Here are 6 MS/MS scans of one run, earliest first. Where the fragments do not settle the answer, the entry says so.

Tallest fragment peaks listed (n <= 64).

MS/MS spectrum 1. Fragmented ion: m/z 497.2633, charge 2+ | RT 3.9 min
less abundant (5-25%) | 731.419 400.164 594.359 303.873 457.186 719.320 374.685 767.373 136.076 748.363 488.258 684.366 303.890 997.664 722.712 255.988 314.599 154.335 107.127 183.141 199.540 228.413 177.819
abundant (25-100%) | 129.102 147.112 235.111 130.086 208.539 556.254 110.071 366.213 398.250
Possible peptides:
1. M[+31.9898]VHGVYKK, probable
Theoretical neutral mass: 992.5113 Da; Bonds covered: 6 of 7; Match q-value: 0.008; From protein: NADH dehydrogenase [ubiquinone] 1 beta subcomplex subunit 6 (NDUFB6, O95139)
Marked peaks: 147.112 (y1), 594.359 (y5), 731.419 (y6), 366.213 (y6++), 400.164 (b3), 457.186 (b4), 556.254 (b5), 719.320 (b6), 129.102 (y1-H2O), 130.086 (y1-NH3), 235.111 (a2), 488.258 (parent-H2O++), 110.071 (immonium H), 136.076 (immonium Y)

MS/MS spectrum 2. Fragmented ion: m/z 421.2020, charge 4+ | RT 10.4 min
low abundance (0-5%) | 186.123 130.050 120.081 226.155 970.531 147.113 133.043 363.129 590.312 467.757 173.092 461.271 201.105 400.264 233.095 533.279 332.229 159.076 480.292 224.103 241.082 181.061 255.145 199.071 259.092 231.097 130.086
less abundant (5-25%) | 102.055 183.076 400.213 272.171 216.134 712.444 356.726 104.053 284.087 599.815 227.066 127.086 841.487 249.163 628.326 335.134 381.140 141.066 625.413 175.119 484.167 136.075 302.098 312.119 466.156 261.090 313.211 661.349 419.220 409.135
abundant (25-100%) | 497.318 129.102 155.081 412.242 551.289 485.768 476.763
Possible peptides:
1. EAED[-18.0106]GPMEESKPKPR, favoured
2. EAE[-18.0106]DGPMEESKPKPR, outside chance
3. E[-18.0106]AEDGPMEESKPKPR, outside chance
These differ only in where the modification sits.
From protein: Troponin T, cardiac muscle (TNNT2, P45379)
Marked peaks for the first candidate: 175.119 (y1), 272.171 (y2), 400.264 (y3), 497.318 (y4), 249.163 (y4++), 625.413 (y5), 313.211 (y5++), 712.444 (y6), 356.726 (y6++), 841.487 (y7), 970.531 (y8), 485.768 (y8++), 551.289 (y9++), 599.815 (y10++), 400.213 (y10+++), 628.326 (y11++), 419.220 (y11+++), 484.167 (b5), 255.145 (y2-NH3), 480.292 (y4-NH3), 412.242 (y7-H2O++), 476.763 (y8-H2O++), 183.076 (b2-H2O), 312.119 (b3-H2O), 409.135 (b4-H2O), 466.156 (b5-H2O), 102.055 (a1), 173.092 (a2), 127.086 (internal-GP-CO), 155.081 (internal-GP), 199.071 (internal-ED[-18.0106]-CO), 216.134 (internal-SK), 226.155 (internal-KP), 227.066 (internal-ED[-18.0106]), 231.097 (internal-EE-CO), 233.095 (internal-ME-CO), 241.082 (internal-EE-H2O), 259.092 (internal-EE), 261.090 (internal-ME), 284.087 (internal-ED[-18.0106]G), 381.140 (internal-ED[-18.0106]GP), 104.053 (immonium M)

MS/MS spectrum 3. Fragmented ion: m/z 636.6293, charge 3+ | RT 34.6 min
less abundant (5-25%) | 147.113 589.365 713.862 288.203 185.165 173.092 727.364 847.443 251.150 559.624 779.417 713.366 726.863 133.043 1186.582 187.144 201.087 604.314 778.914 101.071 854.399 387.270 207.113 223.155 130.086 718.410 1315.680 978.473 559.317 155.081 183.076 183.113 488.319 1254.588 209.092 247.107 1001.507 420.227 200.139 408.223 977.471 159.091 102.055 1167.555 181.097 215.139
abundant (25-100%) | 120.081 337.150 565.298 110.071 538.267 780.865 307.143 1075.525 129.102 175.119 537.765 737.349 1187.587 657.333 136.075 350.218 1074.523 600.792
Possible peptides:
1. EAFSC[+57.0215]ID[-18.0106]QNRDGIIC[+57.0215]K, uncertain
2. EAFSC[+57.0215]IDQNRD[-18.0106]GIIC[+57.0215]K, uncertain
These differ only in where the modification sits.
From protein: Myosin regulatory light chain 2, atrial isoform (MYL7, Q01449)
Marked peaks for the first candidate: 147.113 (y1), 307.143 (y2), 420.227 (y3), 600.792 (y10++), 657.333 (y11++), 737.349 (y12++), 780.865 (y13++), 854.399 (y14++), 201.087 (b2), 129.102 (y1-H2O), 130.086 (y1-NH3), 183.076 (b2-H2O), 102.055 (a1), 173.092 (a2), 101.071 (immonium Q), 120.081 (immonium F), 133.043 (immonium C(cam))

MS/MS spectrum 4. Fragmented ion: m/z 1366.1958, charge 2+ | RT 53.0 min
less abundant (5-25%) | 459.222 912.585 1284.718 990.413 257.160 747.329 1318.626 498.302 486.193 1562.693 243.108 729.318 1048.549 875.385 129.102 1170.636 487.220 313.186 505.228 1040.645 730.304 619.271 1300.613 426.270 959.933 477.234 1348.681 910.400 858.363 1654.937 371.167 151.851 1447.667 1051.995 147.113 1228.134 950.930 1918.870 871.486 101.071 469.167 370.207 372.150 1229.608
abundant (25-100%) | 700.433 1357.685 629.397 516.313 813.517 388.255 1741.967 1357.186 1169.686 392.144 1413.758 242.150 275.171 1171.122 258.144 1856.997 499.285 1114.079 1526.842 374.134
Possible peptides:
1. EFDINQQN[+0.9840]SKIEDEQVLALQLQK, secure
Theoretical neutral mass: 2730.3712 Da; Bonds covered: 21 of 22; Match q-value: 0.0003; From protein: Myosin-6 (MYH6, P13533)
Marked peaks: 147.113 (y1), 275.171 (y2), 388.255 (y3), 516.313 (y4), 629.397 (y5), 700.433 (y6), 813.517 (y7), 912.585 (y8), 1040.645 (y9), 1169.686 (y10), 1284.718 (y11), 1413.758 (y12), 1526.842 (y13), 1654.937 (y14), 1741.967 (y15), 871.486 (y15++), 1856.997 (y16), 1114.079 (y19++), 1228.134 (y21++), 392.144 (b3), 505.228 (b4), 619.271 (b5), 747.329 (b6), 875.385 (b7), 990.413 (b8), 1318.626 (b11), 1447.667 (b12), 1562.693 (b13), 910.400 (b15++), 1918.870 (b16), 959.933 (b16++), 1051.995 (b18++), 129.102 (y1-H2O), 257.160 (y2-H2O), 258.144 (y2-NH3), 498.302 (y4-H2O), 499.285 (y4-NH3), 1048.549 (y18-NH3++), 374.134 (b3-H2O), 487.220 (b4-H2O), 729.318 (b6-H2O), 730.304 (b6-NH3), 858.363 (b7-NH3), 1300.613 (b11-H2O), 950.930 (b16-H2O++), 477.234 (a4), 1357.186 (parent-H2O++), 1357.685 (parent-NH3++), 242.150 (internal-LQ), 243.108 (internal-NQ), 313.186 (internal-ALQ), 370.207 (internal-QLQ), 371.167 (internal-NQQ), 372.150 (internal-QQN[+0.9840]), 426.270 (internal-LALQ), 459.222 (internal-QN[+0.9840]SK), 486.193 (internal-NQQN[+0.9840]), 101.071 (immonium Q)

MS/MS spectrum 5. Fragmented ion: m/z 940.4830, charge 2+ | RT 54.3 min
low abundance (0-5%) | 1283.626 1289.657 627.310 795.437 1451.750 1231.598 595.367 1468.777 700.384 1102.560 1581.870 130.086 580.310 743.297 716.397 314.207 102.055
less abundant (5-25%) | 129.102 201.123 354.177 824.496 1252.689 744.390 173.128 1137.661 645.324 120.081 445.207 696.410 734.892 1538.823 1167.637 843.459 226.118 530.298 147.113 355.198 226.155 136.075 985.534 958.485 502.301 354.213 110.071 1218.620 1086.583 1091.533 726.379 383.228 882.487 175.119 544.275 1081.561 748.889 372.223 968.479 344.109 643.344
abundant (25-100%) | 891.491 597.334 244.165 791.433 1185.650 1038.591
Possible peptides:
1. SLLS[+79.9663]FDVVDKVPQQPK, secure
Theoretical neutral mass: 1878.9492 Da; Bonds covered: 11 of 15; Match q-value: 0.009; From protein: Cardiomyopathy-associated protein 5 (CMYA5, Q8N3K9)
Marked peaks: 147.113 (y1), 244.165 (y2), 372.223 (y3), 597.334 (y5), 824.496 (y7), 1038.591 (y9), 1137.661 (y10), 1252.689 (y11), 700.384 (y12++), 201.123 (b2), 314.207 (b3), 743.297 (b6), 1283.626 (b11), 129.102 (y1-H2O), 130.086 (y1-NH3), 226.155 (y2-H2O), 354.213 (y3-H2O), 355.198 (y3-NH3), 580.310 (y5-NH3), 1468.777 (y13-H3PO4), 734.892 (y13-H3PO4++), 1581.870 (y14-H3PO4), 791.433 (y14-H3PO4++), 383.228 (b4-H3PO4), 530.298 (b5-H3PO4), 645.324 (b6-H3PO4), 744.390 (b7-H3PO4), 843.459 (b8-H3PO4), 958.485 (b9-H3PO4), 1086.583 (b10-H3PO4), 1185.650 (b11-H3PO4), 1538.823 (b14-H3PO4), 173.128 (a2), 891.491 (parent-H3PO4++), 226.118 (internal-PQ), 354.177 (internal-PQQ), 120.081 (immonium F)

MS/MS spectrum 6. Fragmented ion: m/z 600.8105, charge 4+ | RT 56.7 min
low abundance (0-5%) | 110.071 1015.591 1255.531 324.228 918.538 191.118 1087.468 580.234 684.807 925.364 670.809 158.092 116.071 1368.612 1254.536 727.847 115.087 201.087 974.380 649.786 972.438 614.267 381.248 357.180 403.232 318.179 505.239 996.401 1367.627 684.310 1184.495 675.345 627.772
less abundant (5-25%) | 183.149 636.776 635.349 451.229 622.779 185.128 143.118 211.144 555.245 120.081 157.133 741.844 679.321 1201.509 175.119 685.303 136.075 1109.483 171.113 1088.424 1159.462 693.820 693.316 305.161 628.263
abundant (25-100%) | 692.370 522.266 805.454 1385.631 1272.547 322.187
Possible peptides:
1. IANDN[+0.9840]SLNHEYLPILGLAEFR, outside chance
2. IAN[+0.9840]DNSLNHEYLPILGLAEFR, outside chance
3. IANDNSLN[+0.9840]HEYLPILGLAEFR, outside chance
These differ only in where the modification sits.
From protein: Aspartate aminotransferase, cytoplasmic (GOT1, P17174)
Marked peaks for the first candidate: 175.119 (y1), 322.187 (y2), 451.229 (y3), 522.266 (y4), 635.349 (y5), 318.179 (y5++), 692.370 (y6), 805.454 (y7), 403.232 (y7++), 918.538 (y8), 1015.591 (y9), 185.128 (b2), 1109.483 (b10), 555.245 (b10++), 1272.547 (b11), 636.776 (b11++), 1385.631 (b12), 693.316 (b12++), 741.844 (b13++), 158.092 (y1-NH3), 305.161 (y2-NH3), 505.239 (y4-NH3), 675.345 (y6-NH3), 1254.536 (b11-H2O), 1255.531 (b11-NH3), 627.772 (b11-H2O++), 628.263 (b11-NH3++), 1367.627 (b12-H2O), 1368.612 (b12-NH3), 684.310 (b12-H2O++), 684.807 (b12-NH3++), 157.133 (a2), 143.118 (internal-LG-CO), 171.113 (internal-LG), 183.149 (internal-LP-CO), 201.087 (internal-AE), 211.144 (internal-LP), 324.228 (internal-LPI), 381.248 (internal-PILG), 110.071 (immonium H), 120.081 (immonium F), 136.075 (immonium Y), 693.820 (b12++ M+1)

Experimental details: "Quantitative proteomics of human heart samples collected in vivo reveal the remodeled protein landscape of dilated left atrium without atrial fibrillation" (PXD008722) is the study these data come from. The sample comes from Homo sapiens. The sample: material: right atrium biopsy; clinical group: mitral valve regurgitation; fraction: 4. Cleaved with trypsin. The peptide ions were fragmented by HCD; the mass spectrometer was Q Exactive.